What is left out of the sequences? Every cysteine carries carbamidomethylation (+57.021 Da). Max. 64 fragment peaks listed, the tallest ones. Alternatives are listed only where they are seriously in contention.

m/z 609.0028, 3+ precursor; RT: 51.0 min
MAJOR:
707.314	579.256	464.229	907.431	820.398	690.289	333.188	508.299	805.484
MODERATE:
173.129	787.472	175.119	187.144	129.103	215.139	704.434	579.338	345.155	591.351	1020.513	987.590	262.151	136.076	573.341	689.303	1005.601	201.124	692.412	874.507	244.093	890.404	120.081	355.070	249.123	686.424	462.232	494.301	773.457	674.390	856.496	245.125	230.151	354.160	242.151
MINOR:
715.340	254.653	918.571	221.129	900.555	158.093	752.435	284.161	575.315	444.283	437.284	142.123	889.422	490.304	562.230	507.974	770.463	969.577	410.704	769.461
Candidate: LTKTFLTLSLQDMASR
Chance of being right: 99%
Formula: C80H137N21O25S; Theoretical neutral mass: 1823.9815 Da; Error: +2.8 ppm; Intensity explained: 82%; Protein match: COP9 signalosome complex subunit 3 (COPS3, Q9UNS2); Position in protein: 310-325; Species: Homo sapiens; Order not shown by the fragments: L1-T2, K3-T4
Peak assignments: immonium F = 120.08, y1-NH3 = 158.09, LS-CO internal = 173.13, y1 = 175.12, a2 = 187.14, LS internal = 201.12, b2 = 215.14, TF-CO internal = 221.13, TK internal = 230.15, LQ internal = 242.15, QD internal = 244.09, y2-NH3 = 245.13, TF internal = 249.12, y2 = 262.15, y3 = 333.19, y6-H2O^2 = 345.16, y6^2 = 354.16, y7^2 = 410.70, b4 = 444.28, y4 = 464.23, KTFL internal = 490.30, b9-H2O^2 = 494.30, y5-NH3 = 562.23, b5-H2O = 573.34, y5 = 579.26, b5 = 591.35, b6-H2O = 686.42, y6-H2O = 689.30, y6-NH3 = 690.29, b6 = 704.43, y6 = 707.31, b7-H2O = 787.47, b7 = 805.48, y7 = 820.40, y8-H2O = 889.42, y8-NH3 = 890.40, b8-H2O = 900.56, y8 = 907.43, b8 = 918.57, b9-H2O = 987.59, b9 = 1005.60, y9 = 1020.51

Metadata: Origin (species): Homo sapiens. Proteins were cut into peptides with trypsin. Fragmented using HCD.